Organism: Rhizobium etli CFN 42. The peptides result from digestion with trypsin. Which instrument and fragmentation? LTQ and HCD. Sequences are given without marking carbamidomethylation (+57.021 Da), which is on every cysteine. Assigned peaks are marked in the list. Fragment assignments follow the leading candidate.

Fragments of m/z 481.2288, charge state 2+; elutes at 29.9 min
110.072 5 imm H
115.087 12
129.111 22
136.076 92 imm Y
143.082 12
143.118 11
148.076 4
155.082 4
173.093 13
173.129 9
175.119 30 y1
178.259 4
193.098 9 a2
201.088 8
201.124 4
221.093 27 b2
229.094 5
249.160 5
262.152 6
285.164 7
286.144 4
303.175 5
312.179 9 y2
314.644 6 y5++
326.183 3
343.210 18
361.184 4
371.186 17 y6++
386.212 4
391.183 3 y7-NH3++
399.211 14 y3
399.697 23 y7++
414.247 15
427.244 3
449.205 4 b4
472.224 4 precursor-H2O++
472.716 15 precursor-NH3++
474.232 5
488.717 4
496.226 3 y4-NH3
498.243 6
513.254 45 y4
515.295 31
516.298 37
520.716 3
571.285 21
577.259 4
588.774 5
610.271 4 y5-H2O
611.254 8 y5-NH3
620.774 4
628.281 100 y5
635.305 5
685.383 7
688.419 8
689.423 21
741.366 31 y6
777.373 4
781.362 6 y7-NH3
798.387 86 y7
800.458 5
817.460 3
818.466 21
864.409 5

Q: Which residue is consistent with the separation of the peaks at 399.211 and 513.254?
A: They sit 114.043 apart, and that matches asparagine (N) (residue mass 114.043).

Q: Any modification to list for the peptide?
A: Nope.

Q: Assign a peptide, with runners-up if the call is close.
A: YGIDNSHR
How sure: 99%

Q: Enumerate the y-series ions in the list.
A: y1, y2, y3, y4, y5, y6 and y7.

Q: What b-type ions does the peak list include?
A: b2 and b4.

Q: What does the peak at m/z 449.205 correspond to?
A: m/z: 449.205 | Ion: b4 | Description: the first 4 residues (YGID), charge 1+